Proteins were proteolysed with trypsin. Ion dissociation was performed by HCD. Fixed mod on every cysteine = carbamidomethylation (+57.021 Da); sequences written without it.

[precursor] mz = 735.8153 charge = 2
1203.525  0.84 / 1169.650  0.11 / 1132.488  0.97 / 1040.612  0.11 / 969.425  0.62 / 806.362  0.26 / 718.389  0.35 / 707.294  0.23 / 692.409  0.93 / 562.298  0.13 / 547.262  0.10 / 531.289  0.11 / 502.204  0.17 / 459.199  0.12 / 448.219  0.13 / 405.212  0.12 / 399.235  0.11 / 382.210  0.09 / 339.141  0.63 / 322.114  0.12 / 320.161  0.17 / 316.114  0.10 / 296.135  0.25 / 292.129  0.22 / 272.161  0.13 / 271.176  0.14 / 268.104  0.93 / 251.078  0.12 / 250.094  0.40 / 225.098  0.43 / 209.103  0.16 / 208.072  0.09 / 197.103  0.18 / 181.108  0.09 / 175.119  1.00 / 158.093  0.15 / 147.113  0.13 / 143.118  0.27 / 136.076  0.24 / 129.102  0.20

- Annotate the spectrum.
  175.119,y1
547.262,y4
707.294,y5
806.362,y6
969.425,y7
1132.488,y8
1203.525,y9
268.104,b2
339.141,b3
502.204,b4
158.093,y1-17
459.199,y3-17
250.094,b2-18
181.108,int(HA-28)
209.103,int(HA)
136.076,Imm-Y

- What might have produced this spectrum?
  [+43.0058]-SHAYYVCAWDR (prob. 0.99)

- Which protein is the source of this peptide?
  Myeloid-associated differentiation marker (MYADM, Q96S97), residues 282 to 292.

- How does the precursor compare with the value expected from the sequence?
  The mass error is +1.0 ppm, as the calculated m/z is 735.8146.

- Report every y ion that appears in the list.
  y1, y4, y5, y6, y7, y8 and y9.